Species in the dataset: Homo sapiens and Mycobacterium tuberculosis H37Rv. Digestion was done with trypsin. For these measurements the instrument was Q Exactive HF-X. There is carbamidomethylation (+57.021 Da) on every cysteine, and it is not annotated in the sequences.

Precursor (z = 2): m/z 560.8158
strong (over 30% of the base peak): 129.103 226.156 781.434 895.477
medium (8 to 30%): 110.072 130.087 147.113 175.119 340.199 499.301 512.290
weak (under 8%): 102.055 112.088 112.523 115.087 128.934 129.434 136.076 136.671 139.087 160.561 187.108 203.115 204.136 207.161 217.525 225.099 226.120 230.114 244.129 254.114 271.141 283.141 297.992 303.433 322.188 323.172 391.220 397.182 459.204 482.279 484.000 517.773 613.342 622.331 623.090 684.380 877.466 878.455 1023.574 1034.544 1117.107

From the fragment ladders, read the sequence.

The neutral mass is 1119.617 Da for the 2+ precursor at m/z 560.8158.

y series, read from the C-terminus, starting from water plus a proton (19.018):
y1 175.119: +156.101 = R
y? 499.301: +324.182 = an open gap
y? 613.342: +114.041 = N
y? 684.380: +71.038 = A
y? 781.434: +97.054 = P
y? 895.477: +114.043 = N
y? 1023.574: +128.097 = K
Intact peptide (MH+) less the final y ion: 97.05 = P

b series, N-terminal residue first, counted from a proton (1.007):
b2 226.156: +225.149 = a gap (could be K + P, in either order)
b3 340.199: +114.043 = N
b? 622.331: +282.132 = an open gap

Combined: PKNPAN[324.182 Da]R. These steps give only the mass of each gap.

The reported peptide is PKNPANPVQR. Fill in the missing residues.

PVQ accounts for the 324.182 gap (calc. 324.180).
Peptide mass: 1119.615 Da (calculated).

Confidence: 99%
Peaks accounted for: 175.119 y1 | 499.301 y4 | 613.342 y5 | 684.380 y6 | 781.434 y7 | 391.220 y7++ | 895.477 y8 | 1023.574 y9 | 512.290 y9++ | 226.156 b2 | 340.199 b3 | 622.331 b6 | 482.279 y4-NH3 | 878.455 y8-NH3 | 322.188 b3-H2O | 323.172 b3-NH3 | 283.141 internal-NPA | 397.182 internal-NPAN | 112.088 immonium R-NH3